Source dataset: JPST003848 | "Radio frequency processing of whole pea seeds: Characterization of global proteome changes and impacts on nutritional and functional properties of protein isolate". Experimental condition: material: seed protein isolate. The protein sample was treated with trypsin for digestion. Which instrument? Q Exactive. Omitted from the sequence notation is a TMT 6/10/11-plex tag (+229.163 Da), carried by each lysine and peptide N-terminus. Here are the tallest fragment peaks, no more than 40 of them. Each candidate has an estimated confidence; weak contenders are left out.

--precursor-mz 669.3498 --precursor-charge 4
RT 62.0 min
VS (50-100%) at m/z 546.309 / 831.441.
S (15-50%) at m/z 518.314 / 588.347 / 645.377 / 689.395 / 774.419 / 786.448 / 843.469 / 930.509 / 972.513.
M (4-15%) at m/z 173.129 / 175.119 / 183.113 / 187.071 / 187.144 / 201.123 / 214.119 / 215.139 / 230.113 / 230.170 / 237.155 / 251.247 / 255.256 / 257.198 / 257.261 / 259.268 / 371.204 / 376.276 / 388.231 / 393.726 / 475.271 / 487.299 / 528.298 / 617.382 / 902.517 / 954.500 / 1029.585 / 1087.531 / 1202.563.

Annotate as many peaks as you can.
175.119 y1+; 388.231 y3+; 487.299 y4+; 588.347 y5+; 689.395 y6+; 786.448 y7+; 393.726 y7++; 843.469 y8+; 972.513 y9+; 1087.531 y10+; 1202.563 y11+; 475.271 b3+; 546.309 b4+; 645.377 b5+; 774.419 b6+; 831.441 b7+; 930.509 b8+; 1029.585 b9+; 371.204 y3-NH3+; 954.500 y9-H2O+; 528.298 b4-H2O+; 518.314 a4+; 617.382 a5+; 902.517 a8+; 173.129 internal VT-CO; 183.113 internal VT-H2O; 187.071 internal EG; 187.144 internal TL-CO; 201.123 internal VT; 214.119 internal VN; 215.139 internal TL; 230.113 internal TQ; 230.170 whole tag

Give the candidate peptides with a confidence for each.
GTSAVEGVVTLTQDDEGPTTVNVR - very strong, 99%